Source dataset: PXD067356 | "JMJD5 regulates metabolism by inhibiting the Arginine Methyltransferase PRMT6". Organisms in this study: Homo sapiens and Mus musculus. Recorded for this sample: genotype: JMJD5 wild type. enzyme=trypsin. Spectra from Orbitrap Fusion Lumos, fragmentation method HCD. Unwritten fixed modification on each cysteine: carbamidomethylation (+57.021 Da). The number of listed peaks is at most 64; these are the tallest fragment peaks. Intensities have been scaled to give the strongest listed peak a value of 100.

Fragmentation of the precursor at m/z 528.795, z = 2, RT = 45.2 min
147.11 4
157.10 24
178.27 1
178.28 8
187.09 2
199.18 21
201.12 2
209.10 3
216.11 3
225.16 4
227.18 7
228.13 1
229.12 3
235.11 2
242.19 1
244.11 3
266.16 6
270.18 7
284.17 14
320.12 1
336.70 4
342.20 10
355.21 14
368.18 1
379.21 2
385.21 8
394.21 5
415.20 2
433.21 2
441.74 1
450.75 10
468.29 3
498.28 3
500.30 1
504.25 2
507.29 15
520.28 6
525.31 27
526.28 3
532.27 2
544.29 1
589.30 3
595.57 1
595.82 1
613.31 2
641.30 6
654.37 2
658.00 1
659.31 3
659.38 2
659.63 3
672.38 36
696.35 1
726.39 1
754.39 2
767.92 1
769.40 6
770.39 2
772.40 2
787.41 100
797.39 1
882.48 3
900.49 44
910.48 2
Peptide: (+43.01)-LIDFGIAHK
Estimated confidence: 0.75
Not ruled out: (+43.01)-IIDFGLAHK [0.10]
Neutral mass: 1055.575 Da
Assignments for the leading candidate:
147.11: y1 +K
284.17: y2 +H
355.21: y3 +A
468.29: y4 +I
525.31: y5 +G
672.38: y6 +F
336.70: y6++
787.41: y7 +D
394.21: y7++
900.49: y8 +I
450.75: y8++
157.10: b1 +(+43.01)-L
270.18: b2 +I
385.21: b3 +D
532.27: b4 +F
589.30: b5 +G
910.48: b8 +IAH
266.16: y2-H2O
769.40: y7-H2O
770.39: y7-NH3
882.48: y8-H2O
441.74: y8-H2O++
242.19: a2
520.28: p-NH3++
201.12: int ID-CO
209.10: int AH
229.12: int ID
320.12: int DFG
379.21: int GIAH
433.21: int IDFG